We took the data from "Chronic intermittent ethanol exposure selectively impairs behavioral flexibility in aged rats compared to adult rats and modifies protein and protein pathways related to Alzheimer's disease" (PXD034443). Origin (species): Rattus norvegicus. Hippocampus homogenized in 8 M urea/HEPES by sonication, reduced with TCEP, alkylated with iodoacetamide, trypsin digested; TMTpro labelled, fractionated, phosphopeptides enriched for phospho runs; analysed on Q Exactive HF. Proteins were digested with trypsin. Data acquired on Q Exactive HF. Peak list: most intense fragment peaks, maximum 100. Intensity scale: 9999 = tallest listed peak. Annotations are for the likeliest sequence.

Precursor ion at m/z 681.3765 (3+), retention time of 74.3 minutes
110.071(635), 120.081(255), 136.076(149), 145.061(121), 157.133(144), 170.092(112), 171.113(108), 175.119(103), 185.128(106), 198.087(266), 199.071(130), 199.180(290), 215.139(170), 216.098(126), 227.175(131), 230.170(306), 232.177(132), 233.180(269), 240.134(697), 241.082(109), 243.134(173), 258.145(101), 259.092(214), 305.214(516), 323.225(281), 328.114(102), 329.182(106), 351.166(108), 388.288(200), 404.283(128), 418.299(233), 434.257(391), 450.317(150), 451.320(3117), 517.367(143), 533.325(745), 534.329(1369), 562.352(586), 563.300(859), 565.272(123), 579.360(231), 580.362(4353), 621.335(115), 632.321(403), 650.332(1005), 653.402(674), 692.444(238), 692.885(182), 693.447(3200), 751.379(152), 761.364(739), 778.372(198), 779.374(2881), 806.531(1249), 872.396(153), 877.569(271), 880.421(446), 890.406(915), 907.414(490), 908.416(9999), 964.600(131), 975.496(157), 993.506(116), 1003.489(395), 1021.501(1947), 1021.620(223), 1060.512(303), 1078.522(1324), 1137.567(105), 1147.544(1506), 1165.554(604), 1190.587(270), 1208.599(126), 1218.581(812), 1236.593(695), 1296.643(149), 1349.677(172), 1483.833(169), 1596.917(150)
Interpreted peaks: [(908.416, "b5"), (580.362, "y2"), (693.447, "y3"), (451.320, "y1"), (779.374, "b4"), (1021.501, "b6"), (1147.544, "b8-H2O"), (1078.522, "b7"), (806.531, "y4"), (650.332, "b3"), (890.406, "b5-H2O"), (563.300, "b2"), (1218.581, "b9-H2O"), (761.364, "b4-H2O"), (240.134, "int LGS-H2O"), (1236.593, "b9"), (1165.554, "b8"), (562.352, "y2-H2O"), (305.214, "intact tag"), (880.421, "a5"), (632.321, "b3-H2O"), (1003.489, "b6-H2O"), (434.257, "b1"), (1060.512, "b7-H2O"), (199.180, "int LL-CO"), (877.569, "y5"), (198.087, "int GSA-H2O"), (1021.620, "y7"), (259.092, "int EE"), (243.134, "int EL"), (1349.677, "b10"), (215.139, "int EL-CO"), (751.379, "a4"), (157.133, "int AL-CO"), (227.175, "int LL"), (964.600, "y6"), (216.098, "int GSA"), (1208.599, "a9"), (145.061, "int GS"), (993.506, "a6"), (241.082, "int EE-H2O"), (171.113, "int LG"), (329.182, "int LGSA"), (185.128, "int AL"), (1137.567, "a8"), (258.145, "int LGS")]
Ranked matches:
* [TMTpro]-EESEELGSALLEK[TMTpro] | 99%
Calculated monoisotopic mass: 2041.1076 Da
Intensity explained: 83%
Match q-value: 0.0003
Protein: E3 ubiquitin-protein ligase Praja-2 (Pja2, Q63364)
Position in protein: 227-239
Organism: Rattus norvegicus
Precursor neutral mass: 2041.108 Da
Stretches of unproven order: none